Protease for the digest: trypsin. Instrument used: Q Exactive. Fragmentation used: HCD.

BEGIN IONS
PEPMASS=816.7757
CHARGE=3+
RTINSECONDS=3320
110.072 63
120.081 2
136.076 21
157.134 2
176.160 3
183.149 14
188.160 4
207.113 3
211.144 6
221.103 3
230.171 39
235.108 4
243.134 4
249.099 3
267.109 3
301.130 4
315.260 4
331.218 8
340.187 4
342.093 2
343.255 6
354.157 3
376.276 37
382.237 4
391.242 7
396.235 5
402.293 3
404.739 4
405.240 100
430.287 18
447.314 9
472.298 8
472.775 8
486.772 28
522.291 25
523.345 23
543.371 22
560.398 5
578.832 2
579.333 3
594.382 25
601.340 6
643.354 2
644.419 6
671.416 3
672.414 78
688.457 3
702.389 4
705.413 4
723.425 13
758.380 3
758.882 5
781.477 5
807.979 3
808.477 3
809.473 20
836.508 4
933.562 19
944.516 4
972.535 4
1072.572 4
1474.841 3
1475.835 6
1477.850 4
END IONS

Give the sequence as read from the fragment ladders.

Precursor record: m/z 816.7757 | charge 3+ | neutral mass 2447.305 Da.

y ions, from the C-terminus, starting at water plus a proton (19.018):
y1 376.276: +357.258 = K(+229.16)
y2 523.345: +147.069 = F
y3 594.382: +71.037 = A
y4 723.425: +129.043 = E
y5 836.508: +113.083 = L/I
y6 933.562: +97.054 = P
Last y ion to MH+: 1514.75 = an unassigned stretch

Beginning at a proton (1.007), read the b ions from the N-terminus:
b1 331.218: +330.211 = T with the terminal +229.16
b2 430.287: +99.069 = V
b3 543.371: +113.084 = L/I
b4 672.414: +129.043 = E
b5 809.473: +137.059 = H
b6 972.535: +163.062 = Y

Joining the ladders at b 972.535 and y 933.562: 543.22 = an unassigned stretch

Result: [+229.1629]-TVLEHY{543.22}PLEAFK[+229.1629], incomplete where a mass is shown. I and L are not distinguished.

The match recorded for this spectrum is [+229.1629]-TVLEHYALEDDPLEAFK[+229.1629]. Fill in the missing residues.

Gap 543.22 -> ALEDD (543.218)
Whole peptide: calculated 2447.299 Da, measured 2447.305.

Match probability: 99%
Annotated peaks: 376.276 = y1 | 523.345 = y2 | 594.382 = y3 | 723.425 = y4 | 836.508 = y5 | 933.562 = y6 | 331.218 = b1 | 430.287 = b2 | 543.371 = b3 | 672.414 = b4 | 809.473 = b5 | 405.240 = b5 2+ | 972.535 = b6 | 486.772 = b6 2+ | 522.291 = b7 2+ | 578.832 = b8 2+ | 643.354 = b9 2+ | 758.380 = b11 2+ | 705.413 = y4-H2O | 396.235 = b5-H2O 2+ | 402.293 = a2 | 644.419 = a4 | 781.477 = a5 | 183.149 = PL-CO internal | 207.113 = YA-CO internal | 211.144 = PL internal | 235.108 = YA internal | 243.134 = LE internal | 249.099 = EH-H2O internal | 267.109 = EH internal | 301.130 = HY internal | 340.187 = PLE internal | 110.072 = H immonium | 120.081 = F immonium | 136.076 = Y immonium | 230.171 = cleaved tag | 579.333 = b8 2+ 13C | 758.882 = b11 2+ 13C